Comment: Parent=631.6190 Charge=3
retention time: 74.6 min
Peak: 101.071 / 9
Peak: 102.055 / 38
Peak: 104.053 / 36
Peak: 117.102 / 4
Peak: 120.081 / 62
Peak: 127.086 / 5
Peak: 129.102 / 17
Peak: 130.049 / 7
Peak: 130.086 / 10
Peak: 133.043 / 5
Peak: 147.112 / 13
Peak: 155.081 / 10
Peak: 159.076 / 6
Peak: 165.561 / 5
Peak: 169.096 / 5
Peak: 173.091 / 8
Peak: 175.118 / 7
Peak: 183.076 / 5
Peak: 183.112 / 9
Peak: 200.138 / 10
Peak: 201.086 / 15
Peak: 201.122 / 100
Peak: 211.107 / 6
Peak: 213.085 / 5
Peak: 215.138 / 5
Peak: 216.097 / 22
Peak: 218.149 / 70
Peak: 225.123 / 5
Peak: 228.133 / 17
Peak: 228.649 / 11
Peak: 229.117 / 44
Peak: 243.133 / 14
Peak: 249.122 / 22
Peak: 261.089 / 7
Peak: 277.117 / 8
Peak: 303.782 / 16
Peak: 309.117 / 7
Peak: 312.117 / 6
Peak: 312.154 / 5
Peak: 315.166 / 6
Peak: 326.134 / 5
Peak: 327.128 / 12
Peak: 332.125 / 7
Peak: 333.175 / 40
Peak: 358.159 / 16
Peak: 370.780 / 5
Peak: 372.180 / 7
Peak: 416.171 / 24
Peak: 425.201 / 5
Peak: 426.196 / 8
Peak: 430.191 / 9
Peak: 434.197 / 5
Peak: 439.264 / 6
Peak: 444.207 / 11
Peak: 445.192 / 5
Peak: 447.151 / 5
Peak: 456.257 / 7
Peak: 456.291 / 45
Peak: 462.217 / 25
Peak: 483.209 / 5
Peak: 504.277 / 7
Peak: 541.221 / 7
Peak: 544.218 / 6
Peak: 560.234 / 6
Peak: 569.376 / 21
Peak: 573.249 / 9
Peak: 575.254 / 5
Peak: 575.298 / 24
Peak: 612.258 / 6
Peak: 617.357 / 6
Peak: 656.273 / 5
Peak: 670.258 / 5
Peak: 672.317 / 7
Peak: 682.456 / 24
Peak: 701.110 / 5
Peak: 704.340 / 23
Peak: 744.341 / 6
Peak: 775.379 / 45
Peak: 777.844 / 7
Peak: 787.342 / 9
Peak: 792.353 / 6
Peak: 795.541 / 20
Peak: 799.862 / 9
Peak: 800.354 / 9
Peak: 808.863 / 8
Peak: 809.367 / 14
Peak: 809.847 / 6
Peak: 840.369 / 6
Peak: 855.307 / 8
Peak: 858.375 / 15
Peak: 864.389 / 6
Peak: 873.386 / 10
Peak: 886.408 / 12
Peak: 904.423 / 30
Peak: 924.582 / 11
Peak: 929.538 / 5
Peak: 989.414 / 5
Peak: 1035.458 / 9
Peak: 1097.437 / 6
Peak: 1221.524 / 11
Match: DLESQVDAMEAELEN[Deamidated]AK
Assignment confidence: 0.99
Modified residues: deamidation on N15 | Molecular formula: C77H125N19O34S | Theoretical neutral mass: 1891.8357 Da | Error: -0.3 ppm | Explained intensity: 58% | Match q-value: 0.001 | Precursor neutral mass: 1891.835 Da | Order taken from the database: D1-L2
Interpreted peaks: 147.112 -> y1, 218.149 -> y2, 333.175 -> y3, 462.217 -> y4, 575.298 -> y5, 704.340 -> y6, 775.379 -> y7, 904.423 -> y8, 1035.458 -> y9, 1221.524 -> y11, 229.117 -> b2, 358.159 -> b3, 445.192 -> b4, 573.249 -> b5, 672.317 -> b6, 787.342 -> b7, 858.375 -> b8, 989.414 -> b9, 129.102 -> y1-H2O, 130.086 -> y1-NH3, 200.138 -> y2-H2O, 315.166 -> y3-H2O, 444.207 -> y4-H2O, 886.408 -> y8-H2O, 211.107 -> b2-H2O, 840.369 -> b8-H2O, 201.122 -> a2, 173.091 -> int EA-CO, 183.076 -> int EA-H2O, 201.086 -> int EA, 215.138 -> int LE-CO, 216.097 -> int SQ, 225.123 -> int LE-H2O, 228.133 -> int QV, 243.133 -> int LE, 261.089 -> int ME, 332.125 -> int AME, 430.191 -> int SQVD, 447.151 -> int DAME, 101.071 -> imm. Q, 102.055 -> imm. E, 104.053 -> imm. M

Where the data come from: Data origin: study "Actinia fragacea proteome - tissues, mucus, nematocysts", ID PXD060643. In terms of species, the sample is from Actinia fragacea. Sample conditions: extract: SDT buffer protein extract, trypsin digest. The proteins underwent trypsin digestion. Measured on Q Exactive HF (HCD).